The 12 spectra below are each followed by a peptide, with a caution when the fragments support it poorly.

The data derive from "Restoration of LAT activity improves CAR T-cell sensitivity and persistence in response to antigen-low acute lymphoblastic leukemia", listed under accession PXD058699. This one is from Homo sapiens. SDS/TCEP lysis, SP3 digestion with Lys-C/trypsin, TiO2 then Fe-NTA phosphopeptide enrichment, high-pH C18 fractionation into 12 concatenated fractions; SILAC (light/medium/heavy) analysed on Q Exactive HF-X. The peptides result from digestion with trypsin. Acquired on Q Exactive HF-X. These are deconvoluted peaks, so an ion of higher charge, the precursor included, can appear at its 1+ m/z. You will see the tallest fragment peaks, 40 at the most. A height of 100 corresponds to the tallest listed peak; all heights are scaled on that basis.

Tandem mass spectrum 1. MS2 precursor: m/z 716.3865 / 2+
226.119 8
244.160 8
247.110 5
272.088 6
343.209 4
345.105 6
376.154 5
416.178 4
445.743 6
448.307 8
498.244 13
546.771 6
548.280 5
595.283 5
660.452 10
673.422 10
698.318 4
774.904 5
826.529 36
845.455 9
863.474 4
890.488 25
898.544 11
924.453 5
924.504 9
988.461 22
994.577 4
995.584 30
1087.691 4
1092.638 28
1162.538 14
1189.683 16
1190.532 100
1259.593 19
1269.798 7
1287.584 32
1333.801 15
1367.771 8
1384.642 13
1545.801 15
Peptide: VM(+15.99)EK(+4.03)PS(+79.97)PLLVGR(+6.02)
Assignment confidence: 90%
Bonds covered: 5 of 11
Assignments: 826.529 y8-H3PO4 | 660.452 y6 | 924.504 y8 | 247.110 b2 | 548.280 b9++ | 376.154 b3 | 1087.691 y10-H3PO4

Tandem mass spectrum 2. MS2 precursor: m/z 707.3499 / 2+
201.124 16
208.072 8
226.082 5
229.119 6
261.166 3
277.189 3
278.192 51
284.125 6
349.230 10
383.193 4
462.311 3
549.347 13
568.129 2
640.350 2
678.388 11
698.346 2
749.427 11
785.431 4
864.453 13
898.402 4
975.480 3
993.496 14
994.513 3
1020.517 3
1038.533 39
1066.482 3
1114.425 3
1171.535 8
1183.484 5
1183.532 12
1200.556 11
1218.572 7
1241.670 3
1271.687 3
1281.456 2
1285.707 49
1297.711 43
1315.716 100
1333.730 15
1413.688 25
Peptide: TSFSLSR(+6.02)PSS(+79.97)PR(+6.02)
Assignment confidence: 55%
Assignments: 278.192 y2 | 1038.533 b10-H3PO4 | 1413.688 prec | 864.453 b8-H2O | 785.431 b7 | 261.166 y2-NH3 | 698.346 prec-H2O++

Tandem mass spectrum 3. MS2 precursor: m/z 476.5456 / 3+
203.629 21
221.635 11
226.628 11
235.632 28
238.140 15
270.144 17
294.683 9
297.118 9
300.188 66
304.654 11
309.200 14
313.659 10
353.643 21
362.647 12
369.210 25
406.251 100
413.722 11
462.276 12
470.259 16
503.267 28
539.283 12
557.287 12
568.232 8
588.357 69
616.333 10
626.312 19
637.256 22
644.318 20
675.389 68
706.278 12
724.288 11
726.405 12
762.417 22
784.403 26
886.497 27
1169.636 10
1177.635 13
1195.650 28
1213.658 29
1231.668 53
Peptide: R(+6.02)HS(+79.97)TSSLS(+79.97)PQR(+6.02)
Assignment confidence: 90%
Lower-ranked matches: R(+6.02)HST(+79.97)SSLS(+79.97)PQR(+6.02) [10%]
Bonds covered: 4 of 10
Assignments under the best match: 406.251 y3 | 588.357 y5-H3PO4 | 675.389 y6-H3PO4 | 300.188 b2 | 235.632 b4-H3PO4++ | 369.210 b3-H3PO4 | 637.256 b5-H2O | 762.417 y7-H3PO4 | 203.629 y3++ | 644.318 b6-H3PO4 | 470.259 b4-H3PO4 | 238.140 y4-H3PO4++ | 309.200 y2 | 362.647 b6-H2O++ | 557.287 b5-H3PO4 | 724.288 b6-H2O | 294.683 y5-H3PO4++ | 568.232 b4

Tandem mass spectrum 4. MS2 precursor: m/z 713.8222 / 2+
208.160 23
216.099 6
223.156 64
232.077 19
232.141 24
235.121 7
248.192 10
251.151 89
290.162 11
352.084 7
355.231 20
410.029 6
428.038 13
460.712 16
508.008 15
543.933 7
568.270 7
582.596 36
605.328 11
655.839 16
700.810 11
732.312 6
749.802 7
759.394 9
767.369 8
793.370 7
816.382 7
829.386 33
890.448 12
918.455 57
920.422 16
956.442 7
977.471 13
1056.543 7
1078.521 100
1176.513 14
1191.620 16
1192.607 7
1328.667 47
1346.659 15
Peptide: HLTS(+79.97)MATSYFGK(+4.03)
Assignment confidence: 35%
Lower-ranked matches: HLTSMAT(+79.97)SYFGK(+4.03) [25%]
Assignments under the best match: 1078.521 y10-H3PO4 | 251.151 b2 | 223.156 a2 | 208.160 y2 | 355.231 y3 | 1191.620 y11-H3PO4 | 1176.513 y10 | 977.471 y9-H3PO4 | 890.448 y8-H2O | 605.328 y5 | 759.394 y7-H2O | 1192.607 y11-H3PO4 isotope

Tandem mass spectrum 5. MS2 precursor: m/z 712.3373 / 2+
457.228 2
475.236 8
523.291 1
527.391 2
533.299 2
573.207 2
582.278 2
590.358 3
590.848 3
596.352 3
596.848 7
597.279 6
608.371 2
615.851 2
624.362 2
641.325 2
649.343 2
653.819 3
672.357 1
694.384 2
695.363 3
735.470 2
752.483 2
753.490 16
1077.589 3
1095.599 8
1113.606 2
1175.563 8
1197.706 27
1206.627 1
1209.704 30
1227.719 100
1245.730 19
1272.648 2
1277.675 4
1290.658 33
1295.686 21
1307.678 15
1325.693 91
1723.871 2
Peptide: S(+79.97)SR(+6.02)SS(+79.97)PELTR(+6.02)K(+4.03)
Assignment confidence: 35%
Lower-ranked matches: SSR(+6.02)S(+79.97)S(+79.97)PELTR(+6.02)K(+4.03) [30%]; SS(+79.97)R(+6.02)SS(+79.97)PELTR(+6.02)K(+4.03) [20%]
Assignments under the best match: 753.490 y6 | 1175.563 b10-H3PO4 | 735.470 y6-H2O | 573.207 b5-H3PO4 | 527.391 y4

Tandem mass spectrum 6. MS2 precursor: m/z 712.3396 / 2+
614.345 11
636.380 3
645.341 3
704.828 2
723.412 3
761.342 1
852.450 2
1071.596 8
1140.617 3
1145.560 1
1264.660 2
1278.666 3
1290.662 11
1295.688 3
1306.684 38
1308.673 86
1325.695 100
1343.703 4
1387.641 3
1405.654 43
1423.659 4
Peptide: QGS(+79.97)GR(+6.02)ESPSLASR(+6.02)
Assignment confidence: 90%
Bonds covered: 4 of 12
Assignments: 1071.596 y10 | 1423.659 prec | 723.412 y7 | 636.380 y6 | 1140.617 y11-H3PO4 | 852.450 y8 | 1145.560 b12-H3PO4

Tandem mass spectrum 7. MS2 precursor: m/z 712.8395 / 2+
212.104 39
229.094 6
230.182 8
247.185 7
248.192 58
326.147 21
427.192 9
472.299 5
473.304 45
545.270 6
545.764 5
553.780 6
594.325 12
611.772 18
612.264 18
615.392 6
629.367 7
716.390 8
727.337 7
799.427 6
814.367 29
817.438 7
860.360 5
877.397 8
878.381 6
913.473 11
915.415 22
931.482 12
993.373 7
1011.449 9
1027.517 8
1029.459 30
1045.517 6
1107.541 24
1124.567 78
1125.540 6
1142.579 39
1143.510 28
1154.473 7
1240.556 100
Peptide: ALPNNTSSS(+79.97)PQPK(+4.03)
Assignment confidence: 75%
Lower-ranked matches: ALPNNTSS(+79.97)SPQPK(+4.03) [20%]
Assignments under the best match: 1240.556 y11 | 248.192 y2 | 473.304 y4 | 212.104 int(PN) | 1142.579 y11-H3PO4 | 1029.459 y9 | 814.367 y7 | 1143.510 y10 | 915.415 y8 | 326.147 int(PNN) | 612.264 y11-NH3++ | 611.772 y11-H2O++ | 931.482 y9-H3PO4 | 427.192 int(PNNT) | 1011.449 y9-H2O | 230.182 y2-H2O | 716.390 y7-H3PO4 | 727.337 y6 | 817.438 y8-H3PO4 | 229.094 int(NN) | 1045.517 y10-H3PO4

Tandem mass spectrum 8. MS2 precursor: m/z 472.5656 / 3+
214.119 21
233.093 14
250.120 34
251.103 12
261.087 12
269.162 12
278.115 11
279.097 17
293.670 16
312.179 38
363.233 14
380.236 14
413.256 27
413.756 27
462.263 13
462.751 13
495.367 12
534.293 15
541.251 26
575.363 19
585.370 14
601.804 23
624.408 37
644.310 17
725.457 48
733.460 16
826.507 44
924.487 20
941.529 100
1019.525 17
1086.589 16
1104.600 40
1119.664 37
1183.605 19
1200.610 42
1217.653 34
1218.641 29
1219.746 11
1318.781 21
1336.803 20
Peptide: VNYDTTES(+79.97)K(+4.03)LR(+6.02)
Assignment confidence: 98%
Bonds covered: 2 of 10
Assignments: 941.529 y8-H3PO4 | 725.457 y6-H3PO4 | 826.507 y7-H3PO4 | 1104.600 y9-H3PO4 | 624.408 y5-H3PO4 | 250.120 int(NY-CO) | 1218.641 y10-H3PO4 | 413.756 y7-H3PO4++ | 601.804 y9++ | 214.119 b2 | 924.487 y7 | 279.097 int(YD) | 363.233 y6-H3PO4++ | 462.751 y7++ | 251.103 int(YD-CO) | 495.367 y4-H3PO4 | 278.115 int(NY)

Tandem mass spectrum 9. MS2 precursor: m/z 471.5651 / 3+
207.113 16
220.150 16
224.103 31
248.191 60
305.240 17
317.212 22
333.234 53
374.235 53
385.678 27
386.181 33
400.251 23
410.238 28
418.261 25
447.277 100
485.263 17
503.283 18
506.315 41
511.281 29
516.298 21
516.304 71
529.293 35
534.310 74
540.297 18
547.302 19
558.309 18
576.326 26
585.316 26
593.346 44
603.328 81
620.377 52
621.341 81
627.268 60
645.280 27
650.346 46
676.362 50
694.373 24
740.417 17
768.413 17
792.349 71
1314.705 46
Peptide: R(+6.02)GLNSSFETS(+79.97)PK(+4.03)
Assignment confidence: 98%
Bonds covered: 7 of 11
Assignments: 447.277 b4 | 621.341 b6 | 603.328 b6-H2O | 534.310 b5 | 792.349 y6 | 627.268 y5-H2O | 248.191 y2 | 333.234 b3 | 593.346 a6 | 506.315 a5 | 645.280 y5 | 418.261 y4-H3PO4 | 694.373 y6-H3PO4 | 317.212 y3-H3PO4 | 516.298 b5-H2O | 547.302 y5-H3PO4 | 740.417 a7 | 305.240 a3 | 768.413 b7 | 220.150 b2

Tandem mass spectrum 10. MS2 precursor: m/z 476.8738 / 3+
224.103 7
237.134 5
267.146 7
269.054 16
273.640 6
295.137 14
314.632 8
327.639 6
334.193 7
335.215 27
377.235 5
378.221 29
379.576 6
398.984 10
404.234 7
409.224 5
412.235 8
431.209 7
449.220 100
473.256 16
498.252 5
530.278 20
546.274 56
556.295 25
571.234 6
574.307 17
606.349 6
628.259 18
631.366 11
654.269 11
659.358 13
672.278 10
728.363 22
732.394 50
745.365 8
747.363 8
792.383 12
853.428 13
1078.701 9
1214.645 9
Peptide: R(+6.02)GNDPLTS(+79.97)S(+79.97)PGR(+6.02)
Assignment confidence: 95%
Lower-ranked matches: R(+6.02)GNDPLT(+79.97)SS(+79.97)PGR(+6.02) [5%]
Bonds covered: 5 of 11
Assignments under the best match: 449.220 b4 | 546.274 b5 | 335.215 y3 | 659.358 b6 | 631.366 a6 | 672.278 y6-H3PO4 | 404.234 y4-H3PO4 | 431.209 b4-H2O | 334.193 b3 | 273.640 b5++ | 571.234 y5-H3PO4

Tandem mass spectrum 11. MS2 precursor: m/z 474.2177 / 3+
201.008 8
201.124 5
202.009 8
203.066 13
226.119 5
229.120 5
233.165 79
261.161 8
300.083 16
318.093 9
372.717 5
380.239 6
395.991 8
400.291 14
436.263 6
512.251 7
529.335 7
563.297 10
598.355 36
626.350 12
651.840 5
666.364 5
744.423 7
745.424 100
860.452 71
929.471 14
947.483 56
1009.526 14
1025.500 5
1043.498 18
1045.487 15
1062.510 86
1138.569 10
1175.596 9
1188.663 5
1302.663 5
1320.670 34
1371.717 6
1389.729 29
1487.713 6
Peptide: FIDSDFS(+79.97)ESK(+4.03)R(+6.02)
Assignment confidence: 99%
Bonds covered: 4 of 10
Assignments: 745.424 y6-H3PO4 | 1062.510 y9-H3PO4 | 233.165 a2 | 860.452 y7-H3PO4 | 947.483 y8-H3PO4 | 598.355 y5-H3PO4 | 300.083 int(DSD-H2O) | 1045.487 y8 | 400.291 y3 | 203.066 int(DS) | 318.093 int(DSD) | 1175.596 y10-H3PO4 | 261.161 b2 | 529.335 y4 | 229.120 int(ID) | 201.124 int(ID-CO)

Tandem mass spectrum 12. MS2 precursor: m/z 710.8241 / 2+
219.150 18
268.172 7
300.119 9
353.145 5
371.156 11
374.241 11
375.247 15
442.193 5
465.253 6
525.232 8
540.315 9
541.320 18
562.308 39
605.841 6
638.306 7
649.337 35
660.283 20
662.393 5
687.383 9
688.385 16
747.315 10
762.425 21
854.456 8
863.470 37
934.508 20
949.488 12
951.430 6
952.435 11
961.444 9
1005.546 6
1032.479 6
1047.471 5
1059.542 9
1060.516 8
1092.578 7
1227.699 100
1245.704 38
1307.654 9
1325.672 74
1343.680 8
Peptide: ETSAATLSPGAS(+79.97)SR(+6.02)
Assignment confidence: 80%
Lower-ranked matches: ETSAATLSPGASS(+79.97)R(+6.02) [15%]
Assignments under the best match: 562.308 y6-H3PO4 | 863.470 y9-H3PO4 | 649.337 y7-H3PO4 | 762.425 y8-H3PO4 | 660.283 y6 | 934.508 y10-H3PO4 | 371.156 b4-H2O | 747.315 y7 | 961.444 y9 | 300.119 b3-H2O | 268.172 y2 | 1092.578 y12-H3PO4 | 1032.479 y10 | 1005.546 y11-H3PO4 | 465.253 y5-H3PO4 | 442.193 b5-H2O